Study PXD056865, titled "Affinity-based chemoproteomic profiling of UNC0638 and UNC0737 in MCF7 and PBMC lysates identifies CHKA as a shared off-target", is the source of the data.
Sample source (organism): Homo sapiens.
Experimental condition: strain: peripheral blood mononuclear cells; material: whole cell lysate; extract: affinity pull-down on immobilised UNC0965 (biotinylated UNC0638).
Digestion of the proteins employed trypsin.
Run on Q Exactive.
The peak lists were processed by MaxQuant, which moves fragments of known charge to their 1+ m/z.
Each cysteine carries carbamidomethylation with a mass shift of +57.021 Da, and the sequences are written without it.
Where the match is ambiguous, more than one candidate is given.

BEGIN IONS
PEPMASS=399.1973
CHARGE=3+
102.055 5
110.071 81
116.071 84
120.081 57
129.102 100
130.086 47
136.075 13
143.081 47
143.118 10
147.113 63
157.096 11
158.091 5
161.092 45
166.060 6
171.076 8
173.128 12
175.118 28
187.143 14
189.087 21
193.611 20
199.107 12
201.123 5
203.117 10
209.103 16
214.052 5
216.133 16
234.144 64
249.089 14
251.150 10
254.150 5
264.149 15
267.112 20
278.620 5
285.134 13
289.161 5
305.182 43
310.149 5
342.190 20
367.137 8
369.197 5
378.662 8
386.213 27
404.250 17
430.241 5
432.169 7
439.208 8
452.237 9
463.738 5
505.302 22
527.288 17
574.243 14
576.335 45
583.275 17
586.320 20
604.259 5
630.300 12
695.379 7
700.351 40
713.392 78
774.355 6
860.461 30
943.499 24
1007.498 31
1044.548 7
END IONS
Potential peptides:
  STM(+15.99)FHATVASK (0.99)
Chemical formula: C51H82N14O17S | Theoretical neutral mass: 1194.5703 Da | Explained intensity: 61% | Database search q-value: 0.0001 | Protein match: Myeloid cell nuclear differentiation antigen (MNDA, P41218) | Residues: 233-243 | Precursor neutral mass: 1194.570 Da | Order not fixed by the main ion series: S1-T2
Peak assignments: 110.071 [immonium H]; 120.081 [immonium F]; 129.102 [y1-H2O]; 130.086 [y1-NH3]; 147.113 [y1]; 161.092 [a2]; 171.076 [b2-H2O]; 173.128 [int TV-CO]; 189.087 [b2]; 201.123 [int TV]; 209.103 [int HA]; 216.133 [y2-H2O]; 234.144 [y2]; 249.089 [int TM(+15.99)]; 285.134 [int FH]; 305.182 [y3]; 310.149 [int HAT]; 404.250 [y4]; 432.169 [int M(+15.99)FH]; 505.302 [y5]; 576.335 [y6]; 695.379 [y7-H2O]; 713.392 [y7]; 860.461 [y8]; 943.499 [y9-CH4SO]; 1007.498 [y9]; 1044.548 [y10-CH4SO]